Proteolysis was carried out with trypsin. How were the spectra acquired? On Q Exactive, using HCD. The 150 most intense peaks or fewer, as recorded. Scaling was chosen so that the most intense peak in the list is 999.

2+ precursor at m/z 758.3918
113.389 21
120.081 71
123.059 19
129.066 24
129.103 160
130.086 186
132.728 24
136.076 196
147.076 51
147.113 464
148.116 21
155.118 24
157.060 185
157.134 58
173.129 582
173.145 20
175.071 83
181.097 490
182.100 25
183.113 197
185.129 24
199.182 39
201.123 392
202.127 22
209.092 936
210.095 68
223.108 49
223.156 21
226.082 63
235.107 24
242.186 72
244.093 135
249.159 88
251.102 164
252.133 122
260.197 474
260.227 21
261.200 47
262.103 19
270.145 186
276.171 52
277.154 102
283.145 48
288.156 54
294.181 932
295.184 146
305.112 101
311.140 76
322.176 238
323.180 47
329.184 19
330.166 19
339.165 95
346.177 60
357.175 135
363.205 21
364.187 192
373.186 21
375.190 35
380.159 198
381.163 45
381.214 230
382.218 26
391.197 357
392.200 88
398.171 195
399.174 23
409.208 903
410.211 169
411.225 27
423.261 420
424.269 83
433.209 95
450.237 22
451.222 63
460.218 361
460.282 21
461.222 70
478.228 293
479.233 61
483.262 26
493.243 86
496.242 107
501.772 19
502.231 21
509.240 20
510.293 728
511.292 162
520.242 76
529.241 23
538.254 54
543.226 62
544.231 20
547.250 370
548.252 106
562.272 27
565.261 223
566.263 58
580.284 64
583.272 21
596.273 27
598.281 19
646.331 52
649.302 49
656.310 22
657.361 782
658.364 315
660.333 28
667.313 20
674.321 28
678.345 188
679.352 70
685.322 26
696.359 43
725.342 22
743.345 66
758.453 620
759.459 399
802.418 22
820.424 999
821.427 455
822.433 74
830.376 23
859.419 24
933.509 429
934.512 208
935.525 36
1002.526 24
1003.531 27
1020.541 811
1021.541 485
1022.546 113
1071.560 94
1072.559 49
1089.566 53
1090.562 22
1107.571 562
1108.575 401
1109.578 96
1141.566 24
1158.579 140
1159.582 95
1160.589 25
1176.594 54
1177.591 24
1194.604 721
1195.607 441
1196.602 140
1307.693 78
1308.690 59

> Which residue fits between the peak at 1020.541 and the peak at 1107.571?
The gap equals 87.030 and corresponds to serine (S), which has a residue mass of 87.032.

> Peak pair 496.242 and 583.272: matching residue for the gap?
Measured gap 87.030 versus residue mass 87.032: a match to serine (S).

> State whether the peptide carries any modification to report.
Yes. Modification list: cyclisation to pyroglutamate on the N-terminus.

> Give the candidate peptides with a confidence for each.
1) (pyro)-QPISSSLYFSYLK | firm

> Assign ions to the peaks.
120.081 [F immonium] | 129.103 [y1-H2O] | 130.086 [y1-NH3] | 136.076 [Y immonium] | 147.076 [int(SS-CO)] | 147.113 [y1] | 148.116 [y1 13C] | 157.060 [int(SS-H2O)] | 173.129 [int(IS-CO)] | 175.071 [int(SS)] | 181.097 [a2] | 182.100 [a2 13C] | 183.113 [int(IS-H2O)] | 201.123 [int(IS)] | 202.127 [int(IS) 13C] | 209.092 [b2] | 210.095 [b2 13C] | 223.108 [int(SY-CO)] | 235.107 [int(FS)] | 242.186 [y2-H2O] | 244.093 [int(SSS-H2O)] | 249.159 [int(LY-CO)] | 251.102 [int(SY)] | 260.197 [y2] | 261.200 [y2 13C] | 262.103 [int(SSS)] | 270.145 [int(ISS-H2O)] | 277.154 [int(LY)] | 283.145 [int(YF-CO)] | 288.156 [int(ISS)] | 294.181 [a3] | 295.184 [a3 13C] | 311.140 [int(YF)] | 322.176 [b3] | 323.180 [b3 13C] | 346.177 [int(SLY-H2O)] | 364.187 [int(SLY)] | 375.190 [int(ISSS)] | 380.159 [int(YFS-H2O)] | 381.163 [int(YFS-H2O) 13C] | 381.214 [a4] | 382.218 [a4 13C] | 391.197 [b4-H2O] | 392.200 [b4-H2O 13C] | 398.171 [int(YFS)] | 399.174 [int(YFS) 13C] | 409.208 [b4] | 410.211 [b4 13C] | 423.261 [y3] | 451.222 [int(SSLY)] | 478.228 [b5-H2O] | 479.233 [b5-H2O 13C] | 496.242 [b5] | 501.772 [y8-H2O(2+)] | 510.293 [y4] | 511.292 [y4 13C] | 565.261 [b6-H2O] | 566.263 [b6-H2O 13C] | 583.272 [b6] | 657.361 [y5] | 658.364 [y5 13C] | 678.345 [b7-H2O] | 679.352 [b7-H2O 13C] | 696.359 [b7] | 802.418 [y6-H2O] | 820.424 [y6] | 821.427 [y6 13C] | 822.433 [y6 13C2] | 859.419 [b8] | 933.509 [y7] | 934.512 [y7 13C] | 1002.526 [y8-H2O] | 1003.531 [y8-H2O 13C] | 1020.541 [y8] | 1021.541 [y8 13C] | 1022.546 [y8 13C2] | 1089.566 [y9-H2O] | 1090.562 [y9-H2O 13C] | 1107.571 [y9] | 1108.575 [y9 13C] | 1109.578 [y9 13C2] | 1176.594 [y10-H2O] | 1177.591 [y10-H2O 13C] | 1194.604 [y10] | 1195.607 [y10 13C] | 1196.602 [y10 13C2] | 1307.693 [y11] | 1308.690 [y11 13C]

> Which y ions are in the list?
y1, y2, y3, y4, y5, y6, y7, y8, y9, y10 and y11.

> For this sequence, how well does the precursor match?
Using the theoretical m/z of 758.3901, one obtains an error of +2.2 ppm.

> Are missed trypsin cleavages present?
Missed cleavages: none.

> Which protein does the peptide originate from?
Apolipophorin (PSYICH_LOCUS3168, A0A9P0CET2), residues 1641 to 1653.